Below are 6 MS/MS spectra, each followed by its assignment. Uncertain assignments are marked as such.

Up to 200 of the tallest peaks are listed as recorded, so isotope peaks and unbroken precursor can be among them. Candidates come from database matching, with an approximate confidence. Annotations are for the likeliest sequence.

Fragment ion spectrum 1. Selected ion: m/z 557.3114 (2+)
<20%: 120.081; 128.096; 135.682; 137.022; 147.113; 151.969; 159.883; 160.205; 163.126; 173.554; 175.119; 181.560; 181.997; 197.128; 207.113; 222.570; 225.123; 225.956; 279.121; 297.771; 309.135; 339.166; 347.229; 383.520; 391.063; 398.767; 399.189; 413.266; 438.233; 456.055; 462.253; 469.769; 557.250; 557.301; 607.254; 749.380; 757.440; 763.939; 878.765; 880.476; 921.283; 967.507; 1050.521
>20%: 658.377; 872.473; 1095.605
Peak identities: y1 at 147.113, int(VP) at 197.128, b2-NH3 at 225.123, b3-H2O at 339.166, y3 at 347.229, int(PVDS) at 399.189, b4-H2O at 438.233, y4 at 462.253, y6 at 658.377, b7-H2O at 749.380, y7 at 757.440, y8 at 872.473, b9 at 967.507
ID: QLDVPVDSLK (very high)

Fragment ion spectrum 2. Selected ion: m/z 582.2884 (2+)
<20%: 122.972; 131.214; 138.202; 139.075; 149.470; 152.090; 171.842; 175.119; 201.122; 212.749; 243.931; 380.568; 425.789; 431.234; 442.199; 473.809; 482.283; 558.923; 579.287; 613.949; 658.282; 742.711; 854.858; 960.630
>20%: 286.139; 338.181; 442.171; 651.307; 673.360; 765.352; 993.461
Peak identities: y1 at 175.119, b3 at 286.139, y2 at 338.181, y5 at 651.307, y6 at 765.352, y8 at 993.461
ID: AVDINPTDYR (very high)

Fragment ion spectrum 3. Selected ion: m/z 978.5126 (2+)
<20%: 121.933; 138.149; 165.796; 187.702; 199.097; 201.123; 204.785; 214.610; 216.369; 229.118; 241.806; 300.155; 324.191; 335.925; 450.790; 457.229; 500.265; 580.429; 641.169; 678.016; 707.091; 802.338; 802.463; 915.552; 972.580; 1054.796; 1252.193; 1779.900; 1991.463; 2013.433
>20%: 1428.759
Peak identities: a2 at 201.123, b2 at 229.118, int(LDA) at 300.155, b3-H2O at 324.191, b4 at 457.229, y8 at 802.463, y9 at 915.552, y14 at 1428.759
ID: EVLDAPASEEISDAVIVAK (high)

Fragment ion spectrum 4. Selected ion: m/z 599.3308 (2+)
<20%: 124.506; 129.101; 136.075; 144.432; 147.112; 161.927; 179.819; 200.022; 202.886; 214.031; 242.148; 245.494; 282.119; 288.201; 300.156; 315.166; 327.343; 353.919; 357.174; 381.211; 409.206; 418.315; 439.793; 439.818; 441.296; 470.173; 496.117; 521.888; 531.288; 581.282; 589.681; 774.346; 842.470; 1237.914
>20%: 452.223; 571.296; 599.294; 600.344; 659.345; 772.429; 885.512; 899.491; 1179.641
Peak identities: y2 at 288.201, int(GEL) at 300.156, int(GGEL) at 357.174, b4-NH3 at 409.206, y5 at 531.288, y6 at 659.345, y7 at 772.429, y8 at 885.512
ID: QPSLLQGGELR (very high)

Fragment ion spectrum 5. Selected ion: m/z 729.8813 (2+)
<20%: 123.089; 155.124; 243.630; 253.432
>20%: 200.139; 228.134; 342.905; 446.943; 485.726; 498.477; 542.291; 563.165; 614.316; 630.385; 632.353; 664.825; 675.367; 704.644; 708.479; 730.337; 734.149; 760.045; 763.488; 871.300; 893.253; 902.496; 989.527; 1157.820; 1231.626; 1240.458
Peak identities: a2 at 200.139, b2 at 228.134, y6 at 675.367, y8 at 902.496, y9 at 989.527, y11 at 1231.626
ID: NLNQSNIASEQLK (high)

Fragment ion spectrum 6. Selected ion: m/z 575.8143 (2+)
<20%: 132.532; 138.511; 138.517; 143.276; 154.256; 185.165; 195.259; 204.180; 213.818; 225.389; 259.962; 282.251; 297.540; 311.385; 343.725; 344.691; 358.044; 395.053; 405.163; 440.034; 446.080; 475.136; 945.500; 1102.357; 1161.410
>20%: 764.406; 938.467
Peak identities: a2 at 185.165, y7 at 764.406, y9 at 938.467
ID: LVSSPNSPPPR (low)

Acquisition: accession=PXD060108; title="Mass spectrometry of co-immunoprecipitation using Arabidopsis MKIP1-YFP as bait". The biological material was derived from Arabidopsis thaliana. Soluble leaf proteins immunoprecipitated with anti-YFP µMACS beads; TCA precipitation, microwave trypsin digestion, optional Phoenix cleanup; nanoAcquity C18 90-min gradient, Q Exactive DDA top12 HCD; MaxQuant. Digestion of the proteins employed trypsin. Acquisition instrument: Q Exactive. These are deconvoluted peaks, so an ion of higher charge, the precursor included, can appear at its 1+ m/z.